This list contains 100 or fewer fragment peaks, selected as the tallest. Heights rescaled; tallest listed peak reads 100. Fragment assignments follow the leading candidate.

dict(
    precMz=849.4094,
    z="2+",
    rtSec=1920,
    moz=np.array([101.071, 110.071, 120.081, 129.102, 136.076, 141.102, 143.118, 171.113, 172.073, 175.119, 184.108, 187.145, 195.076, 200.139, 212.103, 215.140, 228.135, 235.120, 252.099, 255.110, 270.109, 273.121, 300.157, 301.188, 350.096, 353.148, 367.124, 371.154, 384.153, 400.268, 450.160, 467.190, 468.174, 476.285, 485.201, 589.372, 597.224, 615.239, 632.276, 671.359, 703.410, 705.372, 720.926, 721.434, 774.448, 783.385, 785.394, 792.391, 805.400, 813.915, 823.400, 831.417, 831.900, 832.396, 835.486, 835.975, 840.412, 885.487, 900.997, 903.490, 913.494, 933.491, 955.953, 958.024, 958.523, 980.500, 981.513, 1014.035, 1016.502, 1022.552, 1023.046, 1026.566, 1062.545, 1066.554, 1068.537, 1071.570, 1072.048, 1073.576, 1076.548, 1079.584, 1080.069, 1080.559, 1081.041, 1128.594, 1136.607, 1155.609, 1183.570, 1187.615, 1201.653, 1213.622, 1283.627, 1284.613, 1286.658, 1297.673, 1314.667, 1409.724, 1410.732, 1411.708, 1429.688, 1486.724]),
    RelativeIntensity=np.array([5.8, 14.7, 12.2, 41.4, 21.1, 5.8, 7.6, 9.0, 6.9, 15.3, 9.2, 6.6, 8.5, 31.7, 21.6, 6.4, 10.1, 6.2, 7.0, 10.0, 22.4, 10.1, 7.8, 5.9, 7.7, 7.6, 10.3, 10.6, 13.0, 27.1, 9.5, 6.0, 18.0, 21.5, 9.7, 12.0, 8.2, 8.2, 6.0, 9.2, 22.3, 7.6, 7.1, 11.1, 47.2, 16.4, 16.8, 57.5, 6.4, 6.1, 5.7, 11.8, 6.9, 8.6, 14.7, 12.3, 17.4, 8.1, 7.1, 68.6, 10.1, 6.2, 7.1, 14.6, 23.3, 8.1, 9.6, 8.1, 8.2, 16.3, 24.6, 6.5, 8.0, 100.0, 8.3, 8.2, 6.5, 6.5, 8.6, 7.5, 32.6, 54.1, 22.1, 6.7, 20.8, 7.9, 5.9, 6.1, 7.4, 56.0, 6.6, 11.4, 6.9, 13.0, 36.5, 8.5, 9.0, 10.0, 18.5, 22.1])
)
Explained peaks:
* 120.081 = Imm-F
* 136.076 = Imm-Y
* 175.119 = y_1
* 184.108 = a_2
* 187.145 = LT-28 internal
* 195.076 = b_2-17
* 200.139 = NL-28 internal
* 212.103 = b_2
* 215.140 = LT internal
* 228.135 = NL internal
* 252.099 = b_3-17
* 270.109 = PGD internal
* 367.124 = b_4-17
* 371.154 = PGDT internal
* 384.153 = b_4
* 467.190 = b_5-18
* 468.174 = b_5-17
* 476.285 = y_4
* 485.201 = b_5
* 589.372 = y_5
* 615.239 = b_6-17
* 632.276 = b_6
* 703.410 = y_6
* 774.448 = y_7
* 783.385 = y_14-18(2+)
* 792.391 = y_14(2+)
* 840.412 = prec-18(2+)
* 885.487 = y_8-18
* 903.490 = y_8
* 1066.554 = y_9
* 1213.622 = y_10
* 1314.667 = y_11
* 1429.688 = y_12
* 1486.724 = y_13
ID: NPGDTFYEANLSLTR
Chance of being right: 99%
Mods: none
Monoisotopic mass: 1696.8057 Da
Precursor mass error: -0.8 ppm
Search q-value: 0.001
Protein match: DUF4398 domain-containing protein (Amuc_1904, B2UNK2)
Organism: Akkermansia muciniphila
Neutral mass: 1696.804 Da
Cleavage: one end was not made by the enzyme
Order not fixed by the main ion series: S12-T14

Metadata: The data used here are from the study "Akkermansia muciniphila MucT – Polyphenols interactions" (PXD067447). This one is from Akkermansia muciniphila ATCC BAA-835. The sample: strain: MucT (ATCC BAA-835); material: cells; medium: basal medium; treatment: vehicle control; time: 21 h. The proteins had been digested by trypsin. Instrument used: Orbitrap Exploris 480. Fragmentation used: HCD.